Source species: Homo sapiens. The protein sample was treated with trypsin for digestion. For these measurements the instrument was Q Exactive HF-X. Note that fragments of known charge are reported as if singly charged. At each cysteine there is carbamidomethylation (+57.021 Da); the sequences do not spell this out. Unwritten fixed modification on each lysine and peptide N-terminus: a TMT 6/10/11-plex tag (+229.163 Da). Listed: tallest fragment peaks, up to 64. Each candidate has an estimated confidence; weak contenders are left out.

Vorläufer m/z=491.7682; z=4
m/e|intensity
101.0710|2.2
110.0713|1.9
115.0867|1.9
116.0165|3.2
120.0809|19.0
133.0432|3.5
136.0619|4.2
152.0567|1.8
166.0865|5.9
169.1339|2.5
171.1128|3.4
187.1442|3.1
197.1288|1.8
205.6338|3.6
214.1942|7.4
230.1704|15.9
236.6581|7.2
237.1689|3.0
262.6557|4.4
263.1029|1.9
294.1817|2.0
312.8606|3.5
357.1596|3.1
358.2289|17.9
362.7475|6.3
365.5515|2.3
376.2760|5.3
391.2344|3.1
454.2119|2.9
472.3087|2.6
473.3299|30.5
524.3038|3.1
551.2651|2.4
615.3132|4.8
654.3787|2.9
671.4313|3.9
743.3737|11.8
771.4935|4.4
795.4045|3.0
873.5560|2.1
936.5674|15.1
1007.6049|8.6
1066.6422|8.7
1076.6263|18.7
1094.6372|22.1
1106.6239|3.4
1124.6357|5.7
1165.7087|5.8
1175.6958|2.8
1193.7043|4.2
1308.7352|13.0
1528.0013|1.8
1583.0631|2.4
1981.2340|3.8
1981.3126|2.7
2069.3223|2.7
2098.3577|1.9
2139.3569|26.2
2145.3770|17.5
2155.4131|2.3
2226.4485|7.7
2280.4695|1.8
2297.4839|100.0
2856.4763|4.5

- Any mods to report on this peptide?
  No modifications to list.

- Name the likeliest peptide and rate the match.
  QPCQPPPVCPTPK
Confidence in the match: very high

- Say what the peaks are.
  y1+ +K: 376.2760
y2+ +P: 473.3299
y2++: 237.1689
y4+ +PT: 671.4313
y8+: 1124.6357
b1+ +Q: 358.2289
b3+ +PC: 615.3132
b4+ +Q: 743.3737
y8-H2O+: 1106.6239
y12-NH3++: 795.4045
Q immonium: 101.0710
C(cam) immonium: 133.0432
cleaved tag: 230.1704

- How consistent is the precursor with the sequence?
  +0.6 ppm, based on a calculated m/z of 491.7679.

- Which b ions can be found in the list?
  b1, b3 and b4.

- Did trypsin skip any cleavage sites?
  The peptide contains none.

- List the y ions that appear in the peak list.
  y1, y2, y4 and y8.